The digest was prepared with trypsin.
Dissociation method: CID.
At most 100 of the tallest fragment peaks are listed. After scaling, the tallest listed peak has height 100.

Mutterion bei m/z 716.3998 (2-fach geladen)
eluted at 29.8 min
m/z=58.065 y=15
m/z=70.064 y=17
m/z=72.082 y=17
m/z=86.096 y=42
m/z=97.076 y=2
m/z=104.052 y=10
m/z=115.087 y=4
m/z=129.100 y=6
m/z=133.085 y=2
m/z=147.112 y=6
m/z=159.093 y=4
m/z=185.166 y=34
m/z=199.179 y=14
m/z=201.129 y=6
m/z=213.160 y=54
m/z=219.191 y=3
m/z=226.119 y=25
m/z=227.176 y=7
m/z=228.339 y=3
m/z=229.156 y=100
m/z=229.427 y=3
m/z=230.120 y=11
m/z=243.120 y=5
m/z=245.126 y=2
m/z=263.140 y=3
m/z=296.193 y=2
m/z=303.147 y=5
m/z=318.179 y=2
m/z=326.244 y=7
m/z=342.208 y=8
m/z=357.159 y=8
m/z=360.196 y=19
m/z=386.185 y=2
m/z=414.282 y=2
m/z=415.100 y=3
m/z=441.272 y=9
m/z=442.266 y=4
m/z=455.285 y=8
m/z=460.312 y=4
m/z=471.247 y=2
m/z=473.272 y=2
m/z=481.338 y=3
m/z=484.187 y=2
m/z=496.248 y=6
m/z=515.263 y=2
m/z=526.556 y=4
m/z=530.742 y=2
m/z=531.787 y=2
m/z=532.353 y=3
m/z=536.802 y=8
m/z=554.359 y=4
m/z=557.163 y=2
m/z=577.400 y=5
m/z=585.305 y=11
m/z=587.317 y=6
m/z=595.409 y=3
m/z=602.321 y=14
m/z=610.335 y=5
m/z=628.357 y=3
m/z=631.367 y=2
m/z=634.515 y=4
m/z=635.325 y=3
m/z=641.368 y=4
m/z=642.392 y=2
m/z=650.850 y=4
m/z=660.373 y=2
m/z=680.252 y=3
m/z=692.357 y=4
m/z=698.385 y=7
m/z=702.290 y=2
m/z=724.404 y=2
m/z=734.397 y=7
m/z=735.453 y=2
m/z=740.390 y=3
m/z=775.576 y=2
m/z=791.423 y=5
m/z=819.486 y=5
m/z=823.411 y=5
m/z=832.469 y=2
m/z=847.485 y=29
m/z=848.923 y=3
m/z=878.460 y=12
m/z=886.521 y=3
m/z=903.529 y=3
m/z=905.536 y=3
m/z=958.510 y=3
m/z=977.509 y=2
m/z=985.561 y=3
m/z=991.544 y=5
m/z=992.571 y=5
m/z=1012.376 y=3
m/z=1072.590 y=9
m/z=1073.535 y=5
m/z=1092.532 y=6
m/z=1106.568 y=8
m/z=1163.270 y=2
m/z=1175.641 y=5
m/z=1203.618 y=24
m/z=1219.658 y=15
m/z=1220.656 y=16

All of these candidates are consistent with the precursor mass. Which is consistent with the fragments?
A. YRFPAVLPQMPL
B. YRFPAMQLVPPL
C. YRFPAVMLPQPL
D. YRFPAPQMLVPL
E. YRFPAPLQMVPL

Choice A, YRFPAVLPQMPL. The number of matched b and y ions is 12 for A, 6 for B, 7 for C, 6 for D and 6 for E.

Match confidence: very likely
Peak identities: [(70.064, "immonium P"), (72.082, "immonium V"), (86.096, "immonium L/I"), (104.052, "immonium M"), (185.166, "internal VL-CO"), (213.160, "internal VL"), (226.119, "internal PQ"), (229.156, "y2"), (245.126, "internal FP"), (303.147, "b2-NH3"), (357.159, "internal PQM"), (360.196, "y3"), (536.802, "b9 2+"), (585.305, "y5"), (602.321, "b10 2+"), (635.325, "b5"), (650.850, "b11 2+"), (698.385, "y6"), (734.397, "b6"), (819.486, "a7"), (847.485, "b7"), (1072.590, "b9"), (1175.641, "a10"), (1203.618, "b10")]